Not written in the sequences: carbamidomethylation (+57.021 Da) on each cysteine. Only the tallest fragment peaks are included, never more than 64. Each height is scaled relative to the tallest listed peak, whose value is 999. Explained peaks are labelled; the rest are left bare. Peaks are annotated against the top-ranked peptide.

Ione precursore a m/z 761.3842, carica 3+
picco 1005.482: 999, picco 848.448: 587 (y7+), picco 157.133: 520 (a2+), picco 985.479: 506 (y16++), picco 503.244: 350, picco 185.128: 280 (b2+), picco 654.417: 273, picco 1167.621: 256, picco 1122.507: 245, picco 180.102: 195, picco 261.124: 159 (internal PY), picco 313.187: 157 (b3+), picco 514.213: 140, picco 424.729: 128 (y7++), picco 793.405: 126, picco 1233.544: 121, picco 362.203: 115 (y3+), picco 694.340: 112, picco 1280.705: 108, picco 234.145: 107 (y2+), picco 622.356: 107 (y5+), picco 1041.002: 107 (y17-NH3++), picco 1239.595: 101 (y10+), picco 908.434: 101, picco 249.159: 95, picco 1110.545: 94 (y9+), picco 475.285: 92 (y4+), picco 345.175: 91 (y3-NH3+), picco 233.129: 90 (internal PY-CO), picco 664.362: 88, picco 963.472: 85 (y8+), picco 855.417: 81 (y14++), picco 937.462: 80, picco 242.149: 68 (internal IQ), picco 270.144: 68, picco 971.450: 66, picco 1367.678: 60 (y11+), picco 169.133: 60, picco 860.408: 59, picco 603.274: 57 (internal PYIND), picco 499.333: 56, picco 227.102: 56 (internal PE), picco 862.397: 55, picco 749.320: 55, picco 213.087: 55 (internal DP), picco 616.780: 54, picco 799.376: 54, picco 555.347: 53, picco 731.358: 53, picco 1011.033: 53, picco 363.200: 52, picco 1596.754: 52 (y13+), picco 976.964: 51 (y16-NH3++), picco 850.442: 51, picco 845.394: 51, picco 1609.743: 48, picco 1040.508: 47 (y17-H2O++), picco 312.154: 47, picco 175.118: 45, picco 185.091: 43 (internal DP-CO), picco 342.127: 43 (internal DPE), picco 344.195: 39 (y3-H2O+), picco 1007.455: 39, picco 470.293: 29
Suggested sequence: AIQPYINDKEFDPEFIQSK
Est. probability: 0.99
Mass error: +1.8 ppm
Intensity explained: 48%
Source protein: Dynein beta chain, ciliary (A0A7M7H569)
Measured neutral mass: 2281.131 Da
Stretches of unproven order: A1-I2, P4-Y5, N7-D8, P13-E14, S18-K19

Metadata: In terms of species, the sample is from Nasonia vitripennis. Proteolysis was carried out with trypsin. Instrument for these spectra: Q Exactive HF.